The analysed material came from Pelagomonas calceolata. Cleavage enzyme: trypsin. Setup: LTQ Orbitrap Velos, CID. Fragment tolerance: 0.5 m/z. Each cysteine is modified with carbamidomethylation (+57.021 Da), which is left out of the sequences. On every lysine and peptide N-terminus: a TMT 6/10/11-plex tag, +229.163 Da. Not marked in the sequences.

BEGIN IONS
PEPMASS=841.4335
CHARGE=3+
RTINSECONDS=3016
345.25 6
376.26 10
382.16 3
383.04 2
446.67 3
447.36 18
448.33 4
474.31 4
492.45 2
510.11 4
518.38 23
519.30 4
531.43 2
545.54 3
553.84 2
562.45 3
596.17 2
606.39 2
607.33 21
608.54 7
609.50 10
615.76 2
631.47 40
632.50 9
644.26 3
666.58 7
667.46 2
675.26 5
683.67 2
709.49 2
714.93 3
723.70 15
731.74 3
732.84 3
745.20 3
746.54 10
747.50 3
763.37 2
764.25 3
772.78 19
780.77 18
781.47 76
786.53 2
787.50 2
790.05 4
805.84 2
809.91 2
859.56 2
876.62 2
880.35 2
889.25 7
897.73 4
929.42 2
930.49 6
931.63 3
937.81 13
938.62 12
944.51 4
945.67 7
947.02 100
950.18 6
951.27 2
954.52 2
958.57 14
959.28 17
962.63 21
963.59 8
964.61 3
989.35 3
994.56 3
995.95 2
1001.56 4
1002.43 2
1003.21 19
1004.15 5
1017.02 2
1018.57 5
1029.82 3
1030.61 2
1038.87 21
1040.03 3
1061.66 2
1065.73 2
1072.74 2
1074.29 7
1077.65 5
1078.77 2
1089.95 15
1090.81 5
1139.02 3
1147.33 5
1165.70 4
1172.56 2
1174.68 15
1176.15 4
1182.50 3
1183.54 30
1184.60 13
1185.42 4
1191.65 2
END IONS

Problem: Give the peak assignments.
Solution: 376.26 -> y1 +K | 447.36 -> y2 +A | 518.38 -> y3 +A | 631.47 -> y4 +L | 746.54 -> y5 +D | 962.63 -> y7 +ES | 1077.65 -> y8 +D | 1191.65 -> y9 +N | 958.57 -> y16++ | 1089.95 -> y18++ +FD | 345.25 -> b1 +D | 607.33 -> b3 +FD | 763.37 -> b4 +R | 1018.57 -> b7 +LAA | 609.50 -> b9++ +AQ | 723.70 -> b11++ +NN | 780.77 -> b12++ +D | 1003.21 -> b16++ | 1038.87 -> b17++ +A | 930.49 -> b6-NH3 | 1001.56 -> b7-NH3 | 448.33 -> y2 M+1 | 519.30 -> y3 M+1 | 632.50 -> y4 M+1 | 747.50 -> y5 M+1 | 931.63 -> b6-NH3 M+1 | 963.59 -> y7 M+1 | 1002.43 -> b7-NH3 M+1 | 1078.77 -> y8 M+1

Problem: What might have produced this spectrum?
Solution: DFDRLAAAQNNDESDLAAK
Est. probability: 0.99